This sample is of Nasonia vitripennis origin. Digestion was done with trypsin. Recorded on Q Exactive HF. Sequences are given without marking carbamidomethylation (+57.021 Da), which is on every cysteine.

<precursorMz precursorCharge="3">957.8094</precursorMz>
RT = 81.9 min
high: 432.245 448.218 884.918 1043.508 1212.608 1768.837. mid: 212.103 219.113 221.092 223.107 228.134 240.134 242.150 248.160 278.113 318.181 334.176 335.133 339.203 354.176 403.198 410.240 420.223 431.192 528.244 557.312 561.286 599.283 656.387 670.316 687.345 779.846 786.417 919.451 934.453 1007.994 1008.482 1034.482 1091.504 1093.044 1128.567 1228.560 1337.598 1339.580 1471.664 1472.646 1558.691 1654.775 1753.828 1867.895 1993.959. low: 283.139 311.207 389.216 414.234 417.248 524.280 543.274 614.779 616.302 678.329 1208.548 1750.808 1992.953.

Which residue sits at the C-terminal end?
Lysine (K)

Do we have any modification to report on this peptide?
No.

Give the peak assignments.
248.160 -> y2 | 432.245 -> y4 | 561.286 -> y5 | 919.451 -> y8 | 1034.482 -> y9 | 1091.504 -> y10 | 1228.560 -> y11 | 614.779 -> y11(2+) | 1471.664 -> y13 | 1558.691 -> y14 | 779.846 -> y14(2+) | 1768.837 -> y16 | 884.918 -> y16(2+) | 1867.895 -> y17 | 934.453 -> y17(2+) | 1007.994 -> y18(2+) | 1043.508 -> y19(2+) | 1093.044 -> y20(2+) | 1128.567 -> y21(2+) | 1212.608 -> y23(2+) | 334.176 -> b3 | 448.218 -> b4 | 616.302 -> b6 | 687.345 -> b7 | 786.417 -> b8 | 414.234 -> y4-H2O | 543.274 -> y5-H2O | 1750.808 -> y16-H2O | 431.192 -> b4-NH3 | 528.244 -> b5-NH3 | 599.283 -> b6-NH3 | 670.316 -> b7-NH3 | 420.223 -> a4 | 212.103 -> internal NP | 219.113 -> internal AF | 221.092 -> internal GY | 240.134 -> internal PAA | 242.150 -> internal AAV | 278.113 -> internal YN | 283.139 -> internal NPA | 318.181 -> internal VAF | 335.133 -> internal GYN | 339.203 -> internal PAAV | 354.176 -> internal NPAA | 389.216 -> internal AVAF | 410.240 -> internal PAAVA | 417.248 -> internal VAFV

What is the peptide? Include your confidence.
IGYNPAAVAFVPISGWHGDNMLEPSTK
Reliability: very strong
Not ruled out: none